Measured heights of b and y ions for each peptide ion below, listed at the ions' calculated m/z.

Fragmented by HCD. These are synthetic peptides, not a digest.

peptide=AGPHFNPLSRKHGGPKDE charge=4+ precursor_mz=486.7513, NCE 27
129.066 | 6 (b2) / 148.060 | 15 (y1) / 226.119 | 1 (b3)
244.621 | 1 (y4 2+) / 263.087 | 6 (y2) / 273.132 | 1 (y5 2+)
301.643 | 2 (y6 2+) / 312.648 | 4 (b6 2+) / 361.174 | 17 (b7 2+)
363.178 | 3 (b4) / 370.172 | 14 (y7 2+) / 370.860 | 1 (y10 3+)
391.182 | 1 (y3) / 417.716 | 2 (b8 2+) / 440.905 | 32 (y12 3+)
448.242 | 8 (b12 3+) / 461.233 | 2 (b9 2+) / 467.250 | 8 (b13 3+)
478.920 | 3 (y13 3+) / 488.235 | 6 (y4) / 510.246 | 3 (b5)
512.270 | 4 (y9 2+) / 527.943 | 11 (y14 3+) / 545.257 | 3 (y5)
555.786 | 100 (y10 2+) / 561.306 | 15 (b16 3+) / 573.629 | 23 (y15 3+)
599.648 | 15 (b17 3+) / 602.278 | 9 (y6) / 603.331 | 10 (b11 2+)
605.980 | 39 (y16 3+) / 612.328 | 11 (y11 2+) / 624.289 | 33 (b6)
624.987 | 18 (y17 3+) / 660.855 | 14 (y12 2+) / 671.860 | 2 (b12 2+)
717.876 | 1 (y13 2+) / 739.337 | 1 (y7) / 791.410 | 3 (y14 2+)

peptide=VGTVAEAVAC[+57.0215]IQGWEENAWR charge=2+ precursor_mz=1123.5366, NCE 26
175.119 | 11 (y1) / 258.145 | 4 (b3) / 357.213 | 3 (b4)
361.198 | 6 (y2) / 428.250 | 6 (b5) / 546.278 | 6 (y4)
557.293 | 5 (b6) / 628.330 | 31 (b7) / 675.321 | 12 (y5)
727.398 | 17 (b8) / 798.436 | 15 (b9) / 804.363 | 22 (y6)
958.466 | 6 (b10) / 990.443 | 16 (y7) / 1047.464 | 58 (y8)
1071.550 | 5 (b11) / 1175.523 | 47 (y9) / 1199.609 | 5 (b12)
1288.607 | 25 (y10) / 1448.638 | 61 (y11) / 1519.675 | 100 (y12)
1618.743 | 36 (y13) / 1689.780 | 21 (y14) / 1818.823 | 6 (y15)

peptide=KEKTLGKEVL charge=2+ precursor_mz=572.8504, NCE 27
132.102 | 6 (y1) / 231.170 | 12 (y2) / 258.145 | 5 (b2)
386.240 | 6 (b3) / 457.769 | 18 (b8 2+) / 507.303 | 100 (b9 2+)
545.329 | 8 (y5) / 600.372 | 5 (b5) / 658.413 | 4 (y6)
759.461 | 11 (y7) / 785.488 | 7 (b7) / 887.556 | 13 (y8)
914.531 | 11 (b8) / 1013.599 | 4 (b9) / 1016.599 | 14 (y9)

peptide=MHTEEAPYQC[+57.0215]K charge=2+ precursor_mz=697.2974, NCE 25
147.113 | 9 (y1) / 269.107 | 93 (b2) / 307.143 | 15 (y2)
370.154 | 19 (b3) / 435.202 | 4 (y3) / 499.197 | 9 (b4)
628.240 | 12 (b5) / 631.777 | 43 (y10 2+) / 695.318 | 37 (y5)
699.277 | 23 (b6) / 766.355 | 18 (y6) / 895.398 | 14 (y7)
959.393 | 2 (b8) / 1024.440 | 24 (y8) / 1087.451 | 7 (b9)
1125.488 | 100 (y9) / 1247.482 | 6 (b10) / 1262.547 | 2 (y10)

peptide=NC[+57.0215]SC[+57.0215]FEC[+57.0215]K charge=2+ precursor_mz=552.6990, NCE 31
147.113 | 28 (y1) / 275.081 | 33 (b2) / 307.143 | 63 (y2)
362.113 | 5 (b3) / 436.186 | 21 (y3) / 495.678 | 13 (y7 2+)
583.254 | 41 (y4) / 743.285 | 39 (y5) / 830.317 | 100 (y6)
990.348 | 8 (y7)

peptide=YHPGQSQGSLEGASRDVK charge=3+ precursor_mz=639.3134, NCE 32
147.113 | 13 (y1) / 246.181 | 15 (y2) / 301.130 | 68 (b2)
517.309 | 2 (y4) / 583.262 | 2 (b5) / 604.341 | 2 (y5)
667.339 | 3 (y13 2+) / 731.368 | 3 (y14 2+) / 732.400 | 14 (y7)
759.879 | 7 (y15 2+) / 808.405 | 100 (y16 2+) / 835.880 | 7 (b16 2+)
861.442 | 13 (y8) / 942.406 | 6 (b9) / 974.527 | 3 (y9)
1118.580 | 6 (y11) / 1333.671 | 3 (y13)

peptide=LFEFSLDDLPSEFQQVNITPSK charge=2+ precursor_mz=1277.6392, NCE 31
147.113 | 5 (y1) / 234.145 | 9 (y2) / 261.160 | 22 (b2)
331.198 | 59 (y3) / 390.202 | 25 (b3) / 432.245 | 42 (y4)
537.271 | 7 (b4) / 545.329 | 5 (y5) / 624.303 | 7 (b5)
659.372 | 30 (y6) / 737.387 | 4 (b6) / 737.880 | 4 (y13 2+)
758.441 | 12 (y7) / 794.422 | 2 (y14 2+) / 852.414 | 5 (b7)
886.499 | 8 (y8) / 967.441 | 15 (b8) / 1009.507 | 1 (y18 2+)
1014.558 | 7 (y9) / 1080.525 | 7 (b9) / 1161.626 | 10 (y10)
1290.669 | 3 (y11) / 1377.701 | 6 (y12) / 1474.754 | 100 (y13)
1587.838 | 10 (y14) / 1702.865 | 7 (y15) / 1817.892 | 7 (y16)
1930.976 | 3 (y17)

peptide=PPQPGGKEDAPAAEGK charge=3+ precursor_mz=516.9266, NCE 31
147.113 | 20 (y1) / 195.113 | 9 (b2) / 204.134 | 46 (y2)
286.656 | 59 (y6 2+) / 323.171 | 32 (b3) / 333.177 | 7 (y3)
396.206 | 17 (b8 2+) / 404.214 | 18 (y4) / 444.209 | 11 (y9 2+)
453.719 | 48 (b9 2+) / 475.251 | 34 (y5) / 489.238 | 36 (b10 2+)
534.267 | 25 (b6) / 572.304 | 100 (y6) / 608.801 | 18 (b13 2+)
613.804 | 86 (y13 2+) / 643.341 | 37 (y7) / 662.362 | 19 (b7)
673.323 | 21 (b14 2+) / 726.360 | 40 (y15 2+) / 758.368 | 30 (y8)
887.411 | 15 (y9) / 977.469 | 10 (b10) / 1226.601 | 10 (y13)

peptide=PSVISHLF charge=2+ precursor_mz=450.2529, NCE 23
166.086 | 16 (y1) / 185.092 | 40 (b2) / 279.170 | 24 (y2)
284.160 | 23 (b3) / 311.171 | 61 (b6 2+) / 358.211 | 3 (y6 2+)
367.713 | 100 (b7 2+) / 397.245 | 8 (b4) / 416.229 | 9 (y3)
484.277 | 3 (b5) / 503.261 | 27 (y4) / 616.345 | 40 (y5)
621.336 | 50 (b6) / 715.414 | 60 (y6) / 734.420 | 9 (b7)
802.446 | 82 (y7)

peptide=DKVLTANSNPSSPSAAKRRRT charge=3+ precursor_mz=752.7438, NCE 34
244.129 | 78 (b2) / 343.198 | 86 (b3) / 456.282 | 25 (b4)
557.329 | 10 (b5) / 628.366 | 6 (b6) / 657.373 | 27 (y12 2+)
714.395 | 20 (y13 2+) / 757.911 | 26 (y14 2+) / 814.932 | 46 (y15 2+)
829.441 | 14 (b8) / 850.451 | 62 (y16 2+) / 900.975 | 97 (y17 2+)
957.517 | 100 (y18 2+) / 1007.051 | 35 (y19 2+)